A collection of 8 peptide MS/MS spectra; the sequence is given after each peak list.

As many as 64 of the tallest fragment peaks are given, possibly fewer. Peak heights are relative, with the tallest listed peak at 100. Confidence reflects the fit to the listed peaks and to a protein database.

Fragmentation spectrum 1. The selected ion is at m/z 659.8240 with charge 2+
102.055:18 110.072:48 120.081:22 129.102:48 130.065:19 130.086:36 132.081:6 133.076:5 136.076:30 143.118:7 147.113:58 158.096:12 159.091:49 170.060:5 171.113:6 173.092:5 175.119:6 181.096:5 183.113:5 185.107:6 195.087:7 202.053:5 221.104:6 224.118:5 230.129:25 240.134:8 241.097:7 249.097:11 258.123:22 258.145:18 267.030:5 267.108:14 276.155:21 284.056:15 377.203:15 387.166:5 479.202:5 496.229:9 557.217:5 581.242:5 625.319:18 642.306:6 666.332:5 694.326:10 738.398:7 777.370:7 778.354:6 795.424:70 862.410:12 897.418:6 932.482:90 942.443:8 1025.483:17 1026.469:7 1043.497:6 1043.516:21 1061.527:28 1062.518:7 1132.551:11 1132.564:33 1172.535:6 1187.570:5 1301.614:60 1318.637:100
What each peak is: 147.11: y1 +K, 276.16: y2 +E, 377.20: y3 +T, 625.32: y5 +TF, 738.40: y6 +L, 795.42: y7 +G, 932.48: y8 +H, 1061.53: y9 +E, 1132.56: y10 +A, 258.12: b2 +WA, 387.17: b3 +E, 581.24: b5 +HG, 694.33: b6 +L, 942.44: b8 +TF, 1043.50: b9 +T, 1172.54: b10 +E, 129.10: y1-18, 130.09: y1-17, 258.15: y2-18, 1043.52: y9-18, 777.37: b7-18, 1025.48: b9-18, 230.13: a2, 666.33: a6, 1318.64: precursor, 143.12: internal GL-28, 171.11: internal GL, 195.09: internal HG, 249.10: internal EH-18, 267.11: internal EH, 102.06: immonium E, 110.07: immonium H, 120.08: immonium F, 159.09: immonium W
Sequences that fit: {"WAEHGLTFTEK": "high, 99%"}
Taxon: Danio rerio; Neutral mass: 1317.633 Da

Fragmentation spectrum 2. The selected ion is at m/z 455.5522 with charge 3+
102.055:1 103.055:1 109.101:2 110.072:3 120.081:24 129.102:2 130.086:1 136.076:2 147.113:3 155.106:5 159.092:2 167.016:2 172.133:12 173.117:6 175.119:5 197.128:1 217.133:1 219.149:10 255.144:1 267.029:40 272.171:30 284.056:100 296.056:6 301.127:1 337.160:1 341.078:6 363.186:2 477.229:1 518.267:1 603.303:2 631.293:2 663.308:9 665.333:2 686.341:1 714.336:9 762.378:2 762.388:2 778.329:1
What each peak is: 175.12: y1 +R, 272.17: y2 +P, 337.16: b3 +AQH, 631.29: b5 +FF, 778.33: b6 +M[Oxidation], 255.14: y2-17, 714.34: b6-64, 603.30: a5, 110.07: immonium H, 120.08: immonium F
Sequences that fit: {"AQHFFM[Oxidation]VTDPR": "high, 99%"}
Taxon: Danio rerio; Neutral mass: 1363.635 Da

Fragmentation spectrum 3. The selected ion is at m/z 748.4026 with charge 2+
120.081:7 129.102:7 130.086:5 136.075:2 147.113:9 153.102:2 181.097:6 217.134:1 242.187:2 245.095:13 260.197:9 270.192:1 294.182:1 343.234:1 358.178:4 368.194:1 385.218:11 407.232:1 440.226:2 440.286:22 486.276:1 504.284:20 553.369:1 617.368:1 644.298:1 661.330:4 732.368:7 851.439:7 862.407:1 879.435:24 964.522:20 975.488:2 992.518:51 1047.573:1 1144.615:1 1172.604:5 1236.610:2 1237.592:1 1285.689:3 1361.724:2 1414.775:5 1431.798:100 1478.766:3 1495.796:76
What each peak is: 147.11: y1 +K, 260.20: y2 +L, 407.23: y3 +M[Oxidation], 504.28: y4 +P, 617.37: y5 +L, 964.52: y8 +EAF, 270.19: b2 +RI, 385.22: b3 +D, 661.33: b5 +FE, 732.37: b6 +A, 879.44: b7 +F, 440.23: b7^2, 992.52: b8 +L, 1236.61: b10 +PM[Oxidation], 129.10: y1-18, 130.09: y1-17, 242.19: y2-18, 343.23: y3-64, 440.29: y4-64, 486.28: y4-18, 553.37: y5-64, 368.19: b3-17, 644.30: b5-17, 358.18: b6-17^2, 862.41: b7-17, 975.49: b8-17, 1172.60: b10-64, 1285.69: b11-64, 851.44: a7, 1495.80: precursor, 245.10: internal PM[Oxidation], 120.08: immonium F
Sequences that fit: {"RIDFEAFLPM[Oxidation]LK": "high, 99%"}
Taxon: Danio rerio; Neutral mass: 1494.791 Da

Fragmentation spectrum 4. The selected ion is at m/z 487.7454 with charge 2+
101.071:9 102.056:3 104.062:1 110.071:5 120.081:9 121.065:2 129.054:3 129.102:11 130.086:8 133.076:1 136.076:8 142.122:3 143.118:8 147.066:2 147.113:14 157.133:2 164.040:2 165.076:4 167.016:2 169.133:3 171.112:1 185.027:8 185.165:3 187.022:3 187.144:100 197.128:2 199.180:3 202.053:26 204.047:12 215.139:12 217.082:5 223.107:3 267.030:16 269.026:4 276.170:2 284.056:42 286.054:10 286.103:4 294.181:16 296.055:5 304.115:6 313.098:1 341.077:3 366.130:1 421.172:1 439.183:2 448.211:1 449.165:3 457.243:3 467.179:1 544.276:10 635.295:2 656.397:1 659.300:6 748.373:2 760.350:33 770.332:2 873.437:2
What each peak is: 147.11: y1 +K, 294.18: y2 +F, 457.24: y3 +Y, 544.28: y4 +S, 659.30: y5 +D, 760.35: y6 +T, 873.44: y7 +L, 215.14: b2 +TL, 129.10: y1-18, 130.09: y1-17, 276.17: y2-18, 197.13: b2-18, 187.14: a2, 217.08: internal TD, 286.10: internal TDS-18, 304.12: internal TDS, 366.13: internal DSY, 467.18: internal TDSY, 120.08: immonium F, 136.08: immonium Y
Sequences that fit: {"TLTDSYFK": "high, 99%"}
Taxon: Danio rerio; Neutral mass: 973.476 Da

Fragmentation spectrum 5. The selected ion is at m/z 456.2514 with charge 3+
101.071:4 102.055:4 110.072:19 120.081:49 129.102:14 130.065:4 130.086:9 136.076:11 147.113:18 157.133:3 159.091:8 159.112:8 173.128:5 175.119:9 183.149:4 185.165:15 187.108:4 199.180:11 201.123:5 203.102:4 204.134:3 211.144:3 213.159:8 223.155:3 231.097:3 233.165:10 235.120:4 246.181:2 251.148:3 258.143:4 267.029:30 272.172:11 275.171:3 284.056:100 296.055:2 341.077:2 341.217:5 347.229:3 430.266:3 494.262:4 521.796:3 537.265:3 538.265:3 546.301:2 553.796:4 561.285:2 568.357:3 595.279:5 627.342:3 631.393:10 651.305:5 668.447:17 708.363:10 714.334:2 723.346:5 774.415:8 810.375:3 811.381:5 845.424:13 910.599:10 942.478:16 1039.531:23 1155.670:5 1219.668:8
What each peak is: 147.11: y1 +K, 347.23: y3 +SI, 494.26: y4 +M[Oxidation], 708.36: y6 +DV, 553.80: y9^2 +REI, 1219.67: y10 +L, 546.30: b4, 774.42: b6 +ID, 129.10: y1-18, 130.09: y1-17, 430.27: y4-64, 521.80: y9-64^2, 1155.67: y10-64, 233.17: a2, 102.06: immonium E, 120.08: immonium F
Sequences that fit: {"FLREIDVM[Oxidation]SIK": "high, 99%"}
Taxon: Danio rerio; Neutral mass: 1365.732 Da

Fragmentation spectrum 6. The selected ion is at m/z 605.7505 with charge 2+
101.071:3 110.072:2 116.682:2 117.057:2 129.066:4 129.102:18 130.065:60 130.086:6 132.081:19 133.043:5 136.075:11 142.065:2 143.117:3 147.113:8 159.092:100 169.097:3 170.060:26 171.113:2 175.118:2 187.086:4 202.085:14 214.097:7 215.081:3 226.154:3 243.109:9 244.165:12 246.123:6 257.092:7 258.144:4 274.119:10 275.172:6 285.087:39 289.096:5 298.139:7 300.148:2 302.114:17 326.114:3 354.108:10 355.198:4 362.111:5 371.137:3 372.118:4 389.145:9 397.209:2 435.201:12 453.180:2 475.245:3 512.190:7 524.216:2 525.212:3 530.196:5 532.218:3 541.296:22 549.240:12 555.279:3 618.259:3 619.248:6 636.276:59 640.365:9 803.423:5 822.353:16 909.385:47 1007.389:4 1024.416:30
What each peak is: 147.11: y1 +K, 275.17: y2 +Q, 435.20: y3 +C[Carbamidomethyl], 549.24: y4 +N, 636.28: y5 +S, 822.35: y6 +W, 909.39: y7 +S, 1024.42: y8 +D, 302.11: b2 +WD, 389.15: b3 +S, 129.10: y1-18, 130.09: y1-17, 258.14: y2-17, 532.22: y4-17, 618.26: y5-18, 619.25: y5-17, 1007.39: y8-17, 371.14: b3-18, 274.12: a2, 289.10: internal C[Carbamidomethyl]Q, 362.11: internal SNC[Carbamidomethyl], 101.07: immonium Q, 133.04: immonium C(cam), 159.09: immonium W
Sequences that fit: {"WDSWSNC[Carbamidomethyl]QK": "high, 99%"}
Taxon: Danio rerio; Neutral mass: 1209.486 Da

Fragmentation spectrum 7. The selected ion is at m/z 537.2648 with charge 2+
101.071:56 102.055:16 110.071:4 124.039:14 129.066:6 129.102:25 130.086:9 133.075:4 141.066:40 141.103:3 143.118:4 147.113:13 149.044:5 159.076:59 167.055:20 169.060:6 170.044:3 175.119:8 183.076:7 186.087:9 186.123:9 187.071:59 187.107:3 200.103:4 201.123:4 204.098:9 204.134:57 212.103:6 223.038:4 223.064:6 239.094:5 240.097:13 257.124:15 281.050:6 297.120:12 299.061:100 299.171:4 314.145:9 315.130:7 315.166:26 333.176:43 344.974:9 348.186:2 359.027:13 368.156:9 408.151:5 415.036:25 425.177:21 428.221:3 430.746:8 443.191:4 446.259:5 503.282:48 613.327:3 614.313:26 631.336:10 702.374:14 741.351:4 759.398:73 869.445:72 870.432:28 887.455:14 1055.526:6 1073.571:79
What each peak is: 147.11: y1 +K, 204.13: y2 +G, 333.18: y3 +E, 446.26: y4 +I, 503.28: y5 +G, 631.34: y6 +Q, 702.37: y7 +A, 759.40: y8 +G, 887.46: y9 +Q, 187.07: b2 +GE, 315.13: b3 +Q, 443.19: b5 +GA, 741.35: b8 +QGI, 129.10: y1-18, 130.09: y1-17, 186.12: y2-18, 187.11: y2-17, 315.17: y3-18, 613.33: y6-18, 614.31: y6-17, 869.45: y9-18, 870.43: y9-17, 169.06: b2-18, 297.12: b3-18, 425.18: b5-18, 159.08: a2, 129.07: internal GA, 186.09: internal QG, 200.10: internal AQ, 257.12: internal QGA, 299.17: internal QGI, 314.15: internal GAQG, 101.07: immonium Q, 102.06: immonium E
Sequences that fit: {"GEQGAQGIEGK": "high, 99%"}
Taxon: Danio rerio; Neutral mass: 1072.515 Da

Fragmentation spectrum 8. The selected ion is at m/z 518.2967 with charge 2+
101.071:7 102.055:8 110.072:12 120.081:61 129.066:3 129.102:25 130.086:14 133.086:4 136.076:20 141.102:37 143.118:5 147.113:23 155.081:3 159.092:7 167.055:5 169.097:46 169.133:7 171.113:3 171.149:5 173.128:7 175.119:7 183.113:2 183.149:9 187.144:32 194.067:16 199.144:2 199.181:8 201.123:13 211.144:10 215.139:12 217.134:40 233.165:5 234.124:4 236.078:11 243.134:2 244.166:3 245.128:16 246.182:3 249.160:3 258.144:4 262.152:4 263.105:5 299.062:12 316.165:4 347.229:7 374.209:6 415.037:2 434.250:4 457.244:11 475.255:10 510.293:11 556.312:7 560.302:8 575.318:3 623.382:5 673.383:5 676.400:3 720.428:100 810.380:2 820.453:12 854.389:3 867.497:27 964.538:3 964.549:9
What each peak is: 147.11: y1 +K, 246.18: y2 +V, 347.23: y3 +T, 510.29: y4 +Y, 623.38: y5 +L, 720.43: y6 +P, 867.50: y7 +F, 434.25: y7^2, 964.55: y8 +P, 169.10: b2 +AP, 316.17: b3 +F, 129.10: y1-18, 130.09: y1-17, 141.10: a2, 173.13: internal TV-28, 183.11: internal TV-18, 183.15: internal PL-28, 201.12: internal TV, 211.14: internal PL, 217.13: internal PF-28, 245.13: internal PF, 374.21: internal PLY, 475.26: internal PLYT, 120.08: immonium F, 136.08: immonium Y
Sequences that fit: {"APFPLYTVK": "high, 99%"}
Taxon: Danio rerio; Neutral mass: 1034.579 Da

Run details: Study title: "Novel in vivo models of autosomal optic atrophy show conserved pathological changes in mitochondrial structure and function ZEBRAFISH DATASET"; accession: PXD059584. This one is from Danio rerio. Proteolytic enzyme: trypsin. The data come from Q Exactive. Fragments with a clear isotope pattern were recalculated as singly charged ions.